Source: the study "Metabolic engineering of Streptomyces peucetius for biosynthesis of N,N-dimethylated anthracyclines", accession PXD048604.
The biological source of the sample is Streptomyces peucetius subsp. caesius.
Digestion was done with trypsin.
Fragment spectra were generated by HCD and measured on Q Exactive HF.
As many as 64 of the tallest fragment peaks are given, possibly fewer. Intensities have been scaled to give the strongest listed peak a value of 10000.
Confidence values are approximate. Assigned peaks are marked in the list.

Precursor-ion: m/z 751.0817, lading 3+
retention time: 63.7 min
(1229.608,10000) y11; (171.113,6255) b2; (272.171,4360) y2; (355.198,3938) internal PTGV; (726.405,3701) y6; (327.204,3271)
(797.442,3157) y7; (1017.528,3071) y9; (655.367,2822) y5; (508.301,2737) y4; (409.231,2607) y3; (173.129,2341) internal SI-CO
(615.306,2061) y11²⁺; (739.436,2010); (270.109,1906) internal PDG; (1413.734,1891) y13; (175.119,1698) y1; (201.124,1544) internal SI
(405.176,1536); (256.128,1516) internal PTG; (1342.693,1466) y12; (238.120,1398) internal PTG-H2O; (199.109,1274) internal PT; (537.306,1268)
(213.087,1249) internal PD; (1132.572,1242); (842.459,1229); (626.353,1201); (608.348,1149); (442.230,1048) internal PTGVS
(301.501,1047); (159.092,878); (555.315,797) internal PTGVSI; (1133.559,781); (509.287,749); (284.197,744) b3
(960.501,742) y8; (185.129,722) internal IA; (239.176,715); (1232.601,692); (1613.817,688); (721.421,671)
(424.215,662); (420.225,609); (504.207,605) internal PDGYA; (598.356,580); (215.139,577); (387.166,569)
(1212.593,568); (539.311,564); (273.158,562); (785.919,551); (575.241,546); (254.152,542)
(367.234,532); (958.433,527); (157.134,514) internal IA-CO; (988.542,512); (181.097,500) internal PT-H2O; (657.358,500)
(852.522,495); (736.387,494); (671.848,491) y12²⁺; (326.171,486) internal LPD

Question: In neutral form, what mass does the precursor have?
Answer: 2250.223 Da, found by subtracting 1.00728 from the m/z and multiplying the difference by 3.

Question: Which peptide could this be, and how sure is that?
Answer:
1) AVLPTGVSIALPDGYAAFVHPR (99%)

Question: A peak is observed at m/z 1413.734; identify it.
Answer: m/z 1413.734 is identified as y13, representing the last 13 residues (ALPDGYAAFVHPR), charge 1+.

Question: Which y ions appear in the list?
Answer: y1, y2, y3, y4, y5, y6, y7, y8, y9, y11, y12 and y13.

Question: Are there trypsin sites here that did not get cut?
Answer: Zero.

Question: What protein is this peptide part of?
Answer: Deoxyuridine 5'-triphosphate nucleotidohydrolase (dut, A0ABY6IDJ1), residues 45 to 66.